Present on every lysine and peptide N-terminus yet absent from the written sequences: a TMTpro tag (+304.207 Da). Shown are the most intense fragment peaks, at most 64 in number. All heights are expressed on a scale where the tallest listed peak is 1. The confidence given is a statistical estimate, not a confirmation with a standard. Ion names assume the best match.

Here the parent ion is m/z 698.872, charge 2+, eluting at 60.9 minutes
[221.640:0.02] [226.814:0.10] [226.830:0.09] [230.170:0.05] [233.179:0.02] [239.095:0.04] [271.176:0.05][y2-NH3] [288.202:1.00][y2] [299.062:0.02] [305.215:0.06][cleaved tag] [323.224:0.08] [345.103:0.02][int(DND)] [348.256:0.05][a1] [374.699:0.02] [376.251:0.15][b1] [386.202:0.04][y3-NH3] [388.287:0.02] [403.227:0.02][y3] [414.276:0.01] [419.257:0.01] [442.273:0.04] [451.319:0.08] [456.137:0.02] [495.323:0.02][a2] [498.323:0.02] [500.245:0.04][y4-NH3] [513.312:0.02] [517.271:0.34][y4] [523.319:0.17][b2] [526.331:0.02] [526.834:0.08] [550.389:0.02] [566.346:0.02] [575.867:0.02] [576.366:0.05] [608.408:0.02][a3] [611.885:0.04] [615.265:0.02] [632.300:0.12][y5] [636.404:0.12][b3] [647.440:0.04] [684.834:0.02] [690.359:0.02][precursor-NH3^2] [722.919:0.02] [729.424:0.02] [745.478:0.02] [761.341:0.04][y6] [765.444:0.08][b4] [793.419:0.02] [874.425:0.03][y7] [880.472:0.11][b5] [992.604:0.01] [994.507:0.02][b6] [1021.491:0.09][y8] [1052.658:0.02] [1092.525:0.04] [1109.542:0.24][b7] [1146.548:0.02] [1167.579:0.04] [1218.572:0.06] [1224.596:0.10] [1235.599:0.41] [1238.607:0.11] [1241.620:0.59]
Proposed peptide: AFIEDNDLR - 99%
Mods: only the fixed ones
Theoretical neutral mass: 1395.7319 Da
Bond coverage: 7 of 8
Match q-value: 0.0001
Taxon: Bdellovibrio bacteriovorus
Neutral mass: 1395.729 Da

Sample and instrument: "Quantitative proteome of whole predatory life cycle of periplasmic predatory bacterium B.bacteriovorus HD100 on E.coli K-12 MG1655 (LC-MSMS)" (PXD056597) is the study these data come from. The analysed material came from Bdellovibrio bacteriovorus HD100. Sample details: strain: HD100 and K-12 MG1655; material: cell pellet; genotype: wild type; medium: Ca/HEPES buffer. Proteolytic enzyme: trypsin. Tandem mass spectra were obtained on Orbitrap Fusion Lumos.